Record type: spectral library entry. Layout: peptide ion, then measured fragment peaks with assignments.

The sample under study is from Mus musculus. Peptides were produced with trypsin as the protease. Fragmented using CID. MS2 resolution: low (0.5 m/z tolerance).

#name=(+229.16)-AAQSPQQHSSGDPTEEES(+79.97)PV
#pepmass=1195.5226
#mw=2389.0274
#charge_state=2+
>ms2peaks
500.21 = 5 (b3)
587.18 = 9 (b4)
588.12 = 6
655.13 = 6
712.58 = 10 (b12^2)
812.02 = 5
852.35 = 8 (y7-18)
869.23 = 33 (y8-98)
870.26 = 21
876.41 = 8
940.20 = 13 (b7)
941.14 = 23
967.16 = 15 (y8)
968.24 = 15
1004.91 = 12 (b17^2)
1005.74 = 15
1031.08 = 17
1039.11 = 9
1039.97 = 100
1049.19 = 5
1078.46 = 12
1088.43 = 16 (b18^2 or b19-98^2)
1097.76 = 8
1098.50 = 7
1124.61 = 5
1128.55 = 8
1129.55 = 17
1137.72 = 6
1138.36 = 5
1164.00 = 7
1165.46 = 7
1177.95 = 12
1178.94 = 5
1251.33 = 5 (b10)
1406.55 = 7 (b12-17)
1423.60 = 44 (b12)
1424.57 = 79
1425.55 = 23
1426.69 = 6
1751.65 = 6
Certainty: 0.98

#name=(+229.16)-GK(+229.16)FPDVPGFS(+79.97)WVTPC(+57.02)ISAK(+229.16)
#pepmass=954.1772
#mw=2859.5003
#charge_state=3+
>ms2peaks
452.91 = 10 (y6^2)
502.55 = 100 (b5^2)
534.29 = 15 (y3)
552.21 = 21 (b6^2)
702.73 = 17 (b9^2)
737.17 = 25 (b10-98^2)
791.29 = 12 (b3)
816.11 = 17
830.11 = 26 (b11-98^2)
831.16 = 23
831.94 = 9
865.72 = 10
871.01 = 10 (y13-18^2)
879.61 = 46 (b12-98^2 or y13^2)
880.53 = 22
883.47 = 13
901.11 = 9
904.34 = 69 (y6)
905.67 = 60
909.77 = 8
928.00 = 27
928.92 = 19
930.16 = 70 (b13-98^2)
934.83 = 10
936.40 = 13
939.11 = 34
940.75 = 12
941.39 = 14
942.49 = 18
970.27 = 24
1003.50 = 26 (b5)
1005.38 = 42 (y7)
1006.47 = 21 (y7 13C)
1007.38 = 9
1102.46 = 25 (b6)
1103.45 = 25
1104.45 = 15 (y8)
1105.34 = 11 (y8 13C)
1759.75 = 9 (y14-98)
1760.77 = 10 (y14-98 13C)
Certainty: 0.98

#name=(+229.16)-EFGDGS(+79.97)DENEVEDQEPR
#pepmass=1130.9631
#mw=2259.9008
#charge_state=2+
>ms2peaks
359.28 = 6
529.17 = 39 (y4)
530.08 = 6 (y4 13C)
644.18 = 10 (y5)
678.17 = 66 (b4)
679.16 = 9 (b4 13C)
773.19 = 7 (y6)
804.18 = 11 (b6-98)
872.24 = 9 (y7)
919.40 = 36 (b7-98)
1015.33 = 7
1017.17 = 10 (b7)
1033.35 = 100
1048.22 = 8 (b8-98)
1051.43 = 7
1064.48 = 15
1073.03 = 36
1090.94 = 15
1113.12 = 8
1115.37 = 11 (y9)
1226.50 = 8 (y10-18)
1244.36 = 24 (y10)
1245.38 = 12 (y10 13C)
1291.41 = 7 (b10-98)
1359.40 = 9 (y11)
1360.51 = 7 (y11 13C)
1485.53 = 44 (y13-98)
1486.55 = 23 (y13-98 13C)
1519.70 = 6
1583.59 = 13 (y13)
1616.52 = 6
1617.59 = 9 (b12)
1634.59 = 38 (b13-98)
1635.60 = 19 (b13-98 13C)
1732.61 = 17 (b13)
1733.61 = 7 (b13 13C)
1804.55 = 6 (y16-98)
1891.52 = 14 (b15-98)
1892.64 = 12 (b15-98 13C)
1989.49 = 10 (b15)
Certainty: 0.99